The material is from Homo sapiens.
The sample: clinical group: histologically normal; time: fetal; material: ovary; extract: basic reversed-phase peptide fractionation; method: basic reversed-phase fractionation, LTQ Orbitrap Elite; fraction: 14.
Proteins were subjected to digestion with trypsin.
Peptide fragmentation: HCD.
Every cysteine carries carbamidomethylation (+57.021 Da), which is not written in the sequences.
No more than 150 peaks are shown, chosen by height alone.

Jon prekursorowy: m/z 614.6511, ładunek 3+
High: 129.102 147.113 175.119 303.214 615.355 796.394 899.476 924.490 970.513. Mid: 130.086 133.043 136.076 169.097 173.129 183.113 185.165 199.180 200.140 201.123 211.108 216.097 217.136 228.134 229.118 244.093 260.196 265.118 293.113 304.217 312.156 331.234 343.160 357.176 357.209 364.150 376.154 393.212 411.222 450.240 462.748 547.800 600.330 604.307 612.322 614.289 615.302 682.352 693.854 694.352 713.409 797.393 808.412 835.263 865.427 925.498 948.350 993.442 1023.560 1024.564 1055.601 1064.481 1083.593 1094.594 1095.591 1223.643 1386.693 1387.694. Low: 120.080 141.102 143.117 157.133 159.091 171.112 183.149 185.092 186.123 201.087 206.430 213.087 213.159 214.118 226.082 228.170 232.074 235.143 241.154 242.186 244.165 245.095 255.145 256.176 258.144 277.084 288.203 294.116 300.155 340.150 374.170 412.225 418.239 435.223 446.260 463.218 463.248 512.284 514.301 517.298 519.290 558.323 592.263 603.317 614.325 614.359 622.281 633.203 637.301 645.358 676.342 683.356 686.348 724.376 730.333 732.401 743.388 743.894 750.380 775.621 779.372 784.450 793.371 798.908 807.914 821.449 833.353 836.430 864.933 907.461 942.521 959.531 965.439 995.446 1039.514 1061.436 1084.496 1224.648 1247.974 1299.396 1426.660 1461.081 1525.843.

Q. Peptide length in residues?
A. 15 residues.

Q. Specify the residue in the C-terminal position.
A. Arginine, i.e. R.

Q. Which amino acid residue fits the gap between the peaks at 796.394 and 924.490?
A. Here the gap is 128.096, a match for lysine (K) with its residue mass of 128.095.

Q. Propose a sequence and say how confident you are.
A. {"LNEVYEAVKNYTDKR": "near certain, 99%"}

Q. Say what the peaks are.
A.
175.119  y1
303.214  y2
418.239  y3
519.290  y4
682.352  y5
796.394  y6
924.490  y7
462.748  y7^2+
1023.560  y8
512.284  y8^2+
1094.594  y9
547.800  y9^2+
1223.643  y10
612.322  y10^2+
1386.693  y11
693.854  y11^2+
743.388  y12^2+
807.914  y13^2+
864.933  y14^2+
228.134  b2
357.176  b3
779.372  y6-17
907.461  y7-17
603.317  y10-18^2+
798.908  y13-18^2+
211.108  b2-17
340.150  b3-17
730.333  b6-18
200.140  a2
300.155  internal EAV
343.160  internal NEV
364.150  internal YEA
463.218  internal VYEA
136.076  Imm-Y
304.217  y2 M+1
463.248  y7^2+ M+1
683.356  y5 M+1
694.352  y11^2+ M+1
743.894  y12^2+ M+1
797.393  y6 M+1
808.412  y13^2+ M+1
865.427  y14^2+ M+1
925.498  y7 M+1
1024.564  y8 M+1
1095.591  y9 M+1
1224.648  y10 M+1
1387.694  y11 M+1

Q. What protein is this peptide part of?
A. Protein polybromo-1 (PBRM1, Q86U86), residues 662 to 676.